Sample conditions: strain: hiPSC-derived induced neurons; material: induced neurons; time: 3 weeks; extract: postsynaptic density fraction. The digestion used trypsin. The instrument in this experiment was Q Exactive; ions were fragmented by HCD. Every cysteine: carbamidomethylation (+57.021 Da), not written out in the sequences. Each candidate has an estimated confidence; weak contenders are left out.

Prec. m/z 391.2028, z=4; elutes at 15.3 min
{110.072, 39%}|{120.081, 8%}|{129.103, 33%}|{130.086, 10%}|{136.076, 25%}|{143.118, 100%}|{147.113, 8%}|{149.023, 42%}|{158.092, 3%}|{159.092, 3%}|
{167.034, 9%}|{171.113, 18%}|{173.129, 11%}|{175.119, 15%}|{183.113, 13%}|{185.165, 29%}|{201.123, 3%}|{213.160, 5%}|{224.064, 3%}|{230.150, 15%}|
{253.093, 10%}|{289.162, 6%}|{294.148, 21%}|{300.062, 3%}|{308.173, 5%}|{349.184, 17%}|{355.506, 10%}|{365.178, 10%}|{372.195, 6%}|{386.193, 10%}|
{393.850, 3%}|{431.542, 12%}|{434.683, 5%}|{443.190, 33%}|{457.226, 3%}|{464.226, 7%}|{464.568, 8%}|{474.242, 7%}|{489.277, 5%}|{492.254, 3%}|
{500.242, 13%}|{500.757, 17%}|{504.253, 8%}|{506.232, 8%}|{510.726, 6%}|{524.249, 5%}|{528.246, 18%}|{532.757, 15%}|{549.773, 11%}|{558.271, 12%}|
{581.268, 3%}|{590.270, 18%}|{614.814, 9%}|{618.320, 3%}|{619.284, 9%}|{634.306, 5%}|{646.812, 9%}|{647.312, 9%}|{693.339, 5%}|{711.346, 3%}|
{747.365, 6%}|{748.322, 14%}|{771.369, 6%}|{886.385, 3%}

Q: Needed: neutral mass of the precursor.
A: Mass (neutral) 1560.782 Da, computed as (m/z − 1.00728) × 4.

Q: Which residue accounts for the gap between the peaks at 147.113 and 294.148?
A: The two peaks differ by 147.035; this matches methionine (M) with oxidation, residue mass 147.035.

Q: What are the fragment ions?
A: 147.113 -> y1; 294.148 -> y2; 506.232 -> y4; 464.226 -> y8++; 532.757 -> y9++; 355.506 -> y9+++; 590.270 -> y10++; 393.850 -> y10+++; 646.812 -> y11++; 431.542 -> y11+++; 464.568 -> y12+++; 171.113 -> b2; 129.103 -> y1-H2O; 130.086 -> y1-NH3; 230.150 -> y2-CH4SO; 500.757 -> y9-CH4SO++; 524.249 -> y9-NH3++; 558.271 -> y10-CH4SO++; 581.268 -> y10-H2O++; 614.814 -> y11-CH4SO++; 143.118 -> a2; 110.072 -> H immonium; 647.312 -> y11++ M+1

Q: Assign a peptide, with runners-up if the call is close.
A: GLVLDHGARHPDM(+15.99)K (confidence 0.99)

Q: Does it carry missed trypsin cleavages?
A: The enzyme failed to cut after R9, giving a count of 1.